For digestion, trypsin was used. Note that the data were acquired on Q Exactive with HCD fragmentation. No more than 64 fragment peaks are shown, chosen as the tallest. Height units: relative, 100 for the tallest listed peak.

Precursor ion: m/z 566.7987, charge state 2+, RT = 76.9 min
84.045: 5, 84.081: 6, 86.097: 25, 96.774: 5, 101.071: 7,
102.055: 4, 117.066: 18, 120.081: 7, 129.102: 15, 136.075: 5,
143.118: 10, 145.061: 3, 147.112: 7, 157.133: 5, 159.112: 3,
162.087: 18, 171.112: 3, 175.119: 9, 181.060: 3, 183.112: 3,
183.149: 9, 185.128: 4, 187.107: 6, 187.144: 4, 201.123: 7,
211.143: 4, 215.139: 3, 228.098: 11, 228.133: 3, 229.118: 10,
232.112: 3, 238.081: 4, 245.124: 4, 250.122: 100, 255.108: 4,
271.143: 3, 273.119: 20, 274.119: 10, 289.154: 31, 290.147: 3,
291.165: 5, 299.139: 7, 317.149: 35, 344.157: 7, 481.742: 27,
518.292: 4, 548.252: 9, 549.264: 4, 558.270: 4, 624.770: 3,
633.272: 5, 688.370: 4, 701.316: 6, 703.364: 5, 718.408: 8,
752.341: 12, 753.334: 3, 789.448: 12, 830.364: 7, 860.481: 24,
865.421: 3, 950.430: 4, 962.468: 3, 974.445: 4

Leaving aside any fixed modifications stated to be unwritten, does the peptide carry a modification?
Yes, carbamidomethylation on the N-terminus.

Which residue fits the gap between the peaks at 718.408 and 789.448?
The gap amounts to 71.040; the matching residue is alanine (A) at residue mass 71.037.

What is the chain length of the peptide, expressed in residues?
Its length is 11 residues.

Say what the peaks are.
147.112 is y1; 291.165 is y3; 518.292 is y5; 718.408 is y7; 789.448 is y8; 860.481 is y9; 145.061 is b1; 273.119 is b2; 344.157 is b3; 129.102 is y1-H2O; 255.108 is b2-H2O; 117.066 is a1; 245.124 is a2; 84.045 is imm Q-NH3; 84.081 is imm K-NH3; 86.097 is imm L/I; 101.071 is imm Q

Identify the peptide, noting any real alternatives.
[Carbamidomethyl]-SQAASINIGSK 85%

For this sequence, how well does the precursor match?
Error in ppm: -4.9 (calculated m/z 566.8015).

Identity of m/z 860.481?
The peak at m/z 860.481 is the ion y9, which here means the last 9 residues (AASINIGSK), charge 1+.

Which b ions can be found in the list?
b1, b2 and b3.

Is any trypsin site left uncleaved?
Missed cleavages: none.